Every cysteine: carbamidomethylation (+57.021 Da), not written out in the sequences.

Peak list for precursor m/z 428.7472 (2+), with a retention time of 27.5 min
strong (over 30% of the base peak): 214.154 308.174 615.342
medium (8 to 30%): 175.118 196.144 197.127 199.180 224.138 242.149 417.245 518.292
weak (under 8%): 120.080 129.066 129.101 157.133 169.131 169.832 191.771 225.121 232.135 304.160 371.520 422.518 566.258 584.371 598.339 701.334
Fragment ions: 175.118: y1; 304.160: y2; 417.245: y3; 518.292: y4; 615.342: y5; 308.174: y5^2; 242.149: b2; 224.138: b2-H2O; 225.121: b2-NH3; 214.154: a2
Best match: QLPTLER, 0.99
Formula: C37H65N11O12
Explained intensity: 65%
Bonds covered: 5 of 6
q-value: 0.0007
From protein: Ras-related GTP-binding protein C (ragc-1, G5EGB3)
Taxon: Caenorhabditis elegans
Neutral mass: 855.480 Da
Stretches of unproven order: Q1-L2

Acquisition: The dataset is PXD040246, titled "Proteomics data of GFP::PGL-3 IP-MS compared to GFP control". The specimen is from Caenorhabditis elegans. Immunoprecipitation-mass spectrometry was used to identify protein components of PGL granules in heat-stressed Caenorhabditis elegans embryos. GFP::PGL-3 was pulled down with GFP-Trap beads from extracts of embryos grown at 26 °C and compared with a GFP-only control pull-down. Recorded for this sample: material: embryos; treatment: heat stress (26 °C); extract: GFP-Trap immunoprecipitation. Digested with trypsin. Peptides were fragmented with HCD and the spectra were recorded on Orbitrap Exploris 480.